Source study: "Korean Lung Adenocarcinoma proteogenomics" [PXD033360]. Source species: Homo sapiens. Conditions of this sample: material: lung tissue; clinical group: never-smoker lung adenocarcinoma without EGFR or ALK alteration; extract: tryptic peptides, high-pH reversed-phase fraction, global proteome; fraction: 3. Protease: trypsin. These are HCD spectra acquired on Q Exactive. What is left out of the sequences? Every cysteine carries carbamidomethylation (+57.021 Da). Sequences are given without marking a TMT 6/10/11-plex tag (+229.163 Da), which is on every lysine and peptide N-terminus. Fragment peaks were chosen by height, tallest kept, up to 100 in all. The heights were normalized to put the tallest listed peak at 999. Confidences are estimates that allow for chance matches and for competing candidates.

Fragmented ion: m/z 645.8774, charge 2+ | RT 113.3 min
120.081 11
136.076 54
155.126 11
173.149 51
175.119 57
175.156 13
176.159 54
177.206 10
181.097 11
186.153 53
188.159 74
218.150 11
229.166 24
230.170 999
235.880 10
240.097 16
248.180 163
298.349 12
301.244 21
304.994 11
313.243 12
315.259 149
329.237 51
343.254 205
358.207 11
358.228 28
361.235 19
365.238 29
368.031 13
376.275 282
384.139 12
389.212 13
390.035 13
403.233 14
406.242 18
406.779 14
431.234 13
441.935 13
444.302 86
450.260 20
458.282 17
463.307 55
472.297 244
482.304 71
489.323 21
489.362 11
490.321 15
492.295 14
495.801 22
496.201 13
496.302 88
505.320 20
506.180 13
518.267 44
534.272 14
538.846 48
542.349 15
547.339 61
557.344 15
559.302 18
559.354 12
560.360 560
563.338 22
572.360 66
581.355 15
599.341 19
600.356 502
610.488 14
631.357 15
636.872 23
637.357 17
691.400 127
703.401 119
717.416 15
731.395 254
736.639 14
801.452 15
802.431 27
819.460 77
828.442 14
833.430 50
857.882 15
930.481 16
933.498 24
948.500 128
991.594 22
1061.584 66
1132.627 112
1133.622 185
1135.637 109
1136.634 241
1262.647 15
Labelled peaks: 376.275 -> y(1) +K | 463.307 -> y(2) +S | 560.360 -> y(3) +P | 691.400 -> y(4) +M | 819.460 -> y(5) +Q | 948.500 -> y(6) +E | 343.254 -> b(1) +L | 472.297 -> b(2) +E | 600.356 -> b(3) +Q | 731.395 -> b(4) +M | 828.442 -> b(5) +P | 542.349 -> y(3)-H2O | 801.452 -> y(5)-H2O | 802.431 -> y(5)-NH3 | 315.259 -> a(1) | 444.302 -> a(2) | 572.360 -> a(3) | 703.401 -> a(4) | 636.872 -> prec-H2O++ | 230.170 -> intact tag
Peptide call: LEQMPSK, 99%
Modified residues: only the fixed ones | Calculated monoisotopic mass: 1289.7419 Da | Mass error: -1.3 ppm | Matched intensity: 62% | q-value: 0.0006 | Neutral mass: 1289.740 Da